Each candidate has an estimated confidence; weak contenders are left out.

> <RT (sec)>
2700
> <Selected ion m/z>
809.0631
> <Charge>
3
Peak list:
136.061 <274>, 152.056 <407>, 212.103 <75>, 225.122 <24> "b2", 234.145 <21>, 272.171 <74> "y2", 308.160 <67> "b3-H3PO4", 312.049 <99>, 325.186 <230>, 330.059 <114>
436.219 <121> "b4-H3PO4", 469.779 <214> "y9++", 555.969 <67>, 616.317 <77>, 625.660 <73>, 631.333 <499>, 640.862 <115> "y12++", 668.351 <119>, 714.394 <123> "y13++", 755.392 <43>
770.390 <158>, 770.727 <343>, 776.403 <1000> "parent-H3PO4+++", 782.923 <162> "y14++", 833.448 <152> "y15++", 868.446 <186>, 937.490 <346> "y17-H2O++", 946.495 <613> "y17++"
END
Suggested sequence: [-17.0265]-QLT[+79.9663]QPETHFGREPAAAISRPR (0.90)
Modified residues: cyclisation to pyroglutamate on the N-terminus and phosphorylation on T3; Molecular formula: C102H162N33O34P; Precursor error: -1.0 ppm; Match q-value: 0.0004; Species: Homo sapiens; Measured neutral mass: 2424.167 Da; Residues whose order the peaks leave open: Q1-L2, T3-Q4, P5-E6, G10-E12, P13-R19, P20-R21

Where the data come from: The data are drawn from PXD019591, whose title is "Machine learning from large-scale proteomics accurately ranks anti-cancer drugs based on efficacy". Taxonomy: Homo sapiens. Conditions of this sample: material: cancer cell line. Enzyme: trypsin. Acquired on Q Exactive Plus.